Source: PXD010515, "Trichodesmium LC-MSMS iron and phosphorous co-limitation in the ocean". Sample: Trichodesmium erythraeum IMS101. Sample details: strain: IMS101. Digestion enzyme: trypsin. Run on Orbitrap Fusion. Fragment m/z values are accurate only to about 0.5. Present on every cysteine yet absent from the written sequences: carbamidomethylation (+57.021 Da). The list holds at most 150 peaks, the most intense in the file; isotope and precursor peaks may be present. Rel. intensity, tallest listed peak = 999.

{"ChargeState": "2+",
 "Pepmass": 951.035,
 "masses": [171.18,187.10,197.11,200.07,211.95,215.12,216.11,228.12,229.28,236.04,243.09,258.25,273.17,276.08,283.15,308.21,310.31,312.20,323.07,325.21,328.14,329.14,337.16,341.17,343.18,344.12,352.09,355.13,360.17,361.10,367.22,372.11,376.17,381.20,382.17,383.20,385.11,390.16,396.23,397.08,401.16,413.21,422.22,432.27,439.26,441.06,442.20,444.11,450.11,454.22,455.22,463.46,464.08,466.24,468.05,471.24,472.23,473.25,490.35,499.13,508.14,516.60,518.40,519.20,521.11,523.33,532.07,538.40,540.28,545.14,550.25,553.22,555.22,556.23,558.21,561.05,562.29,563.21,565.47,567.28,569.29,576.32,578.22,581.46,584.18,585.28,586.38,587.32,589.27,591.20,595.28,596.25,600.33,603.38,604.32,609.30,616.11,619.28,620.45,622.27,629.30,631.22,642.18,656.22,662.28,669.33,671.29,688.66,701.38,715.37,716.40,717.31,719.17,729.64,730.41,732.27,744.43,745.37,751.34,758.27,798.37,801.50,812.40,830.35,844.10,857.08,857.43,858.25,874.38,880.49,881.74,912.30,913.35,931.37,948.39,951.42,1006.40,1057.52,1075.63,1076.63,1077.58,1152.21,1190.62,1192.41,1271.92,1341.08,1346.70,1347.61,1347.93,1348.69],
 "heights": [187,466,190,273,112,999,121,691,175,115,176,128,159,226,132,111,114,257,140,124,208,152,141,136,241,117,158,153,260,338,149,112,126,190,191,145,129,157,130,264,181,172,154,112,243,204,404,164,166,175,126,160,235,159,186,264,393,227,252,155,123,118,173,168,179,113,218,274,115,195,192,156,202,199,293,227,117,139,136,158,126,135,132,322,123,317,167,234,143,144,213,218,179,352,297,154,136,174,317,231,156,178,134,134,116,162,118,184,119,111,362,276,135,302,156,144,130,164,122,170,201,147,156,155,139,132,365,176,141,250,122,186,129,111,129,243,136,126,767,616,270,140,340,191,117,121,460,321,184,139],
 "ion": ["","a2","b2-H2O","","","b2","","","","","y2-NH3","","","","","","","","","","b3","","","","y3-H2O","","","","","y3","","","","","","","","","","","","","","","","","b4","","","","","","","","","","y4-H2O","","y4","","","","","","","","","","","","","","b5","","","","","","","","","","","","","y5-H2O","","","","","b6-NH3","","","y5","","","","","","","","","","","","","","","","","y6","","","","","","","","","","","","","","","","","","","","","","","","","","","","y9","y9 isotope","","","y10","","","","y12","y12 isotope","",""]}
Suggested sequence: DVLNIGVDPVYLLETLK
Conf.: confident
PTMs: none
Chemical formula: C88H145N19O27
Share of listed intensity explained: 25%
Bond coverage: 10 of 16
Species: Trichodesmium erythraeum
Order taken from the database: D1-V2, G6-V7, P9-Y11, T15-K17